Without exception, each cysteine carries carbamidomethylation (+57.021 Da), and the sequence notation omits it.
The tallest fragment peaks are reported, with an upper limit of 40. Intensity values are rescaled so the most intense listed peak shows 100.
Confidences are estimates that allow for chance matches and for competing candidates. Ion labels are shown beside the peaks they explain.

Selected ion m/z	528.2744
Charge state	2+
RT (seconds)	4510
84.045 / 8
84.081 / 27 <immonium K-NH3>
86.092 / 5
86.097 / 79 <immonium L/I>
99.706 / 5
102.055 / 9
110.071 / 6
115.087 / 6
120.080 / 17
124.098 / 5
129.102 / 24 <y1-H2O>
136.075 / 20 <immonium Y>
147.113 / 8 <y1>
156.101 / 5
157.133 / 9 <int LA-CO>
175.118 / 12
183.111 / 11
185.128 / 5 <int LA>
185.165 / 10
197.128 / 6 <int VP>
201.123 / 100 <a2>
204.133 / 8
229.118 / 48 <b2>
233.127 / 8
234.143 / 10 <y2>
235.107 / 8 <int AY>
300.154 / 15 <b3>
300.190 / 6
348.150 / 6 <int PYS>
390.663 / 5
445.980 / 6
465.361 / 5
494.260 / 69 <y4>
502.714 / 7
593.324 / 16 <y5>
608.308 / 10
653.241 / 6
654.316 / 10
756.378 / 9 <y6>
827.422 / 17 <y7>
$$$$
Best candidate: DLAYVPYSK
Est. probability: 0.99
Competing matches: none found
Modified residues: none; Precursor mass error: +0.7 ppm; Explained intensity: 74%; Cleavages seen: 6 of 8; Protein match: Cytidine deaminase (BATR1942_10960, A0ABM5LZ42); Organism: Bacillus atrophaeus; Order not shown by the fragments: D1-L2, P6-Y7

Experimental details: The sample originates from Bacillus atrophaeus ATCC 9372. Protease for the digest: trypsin. Measurements were performed with Q Exactive HF as the instrument.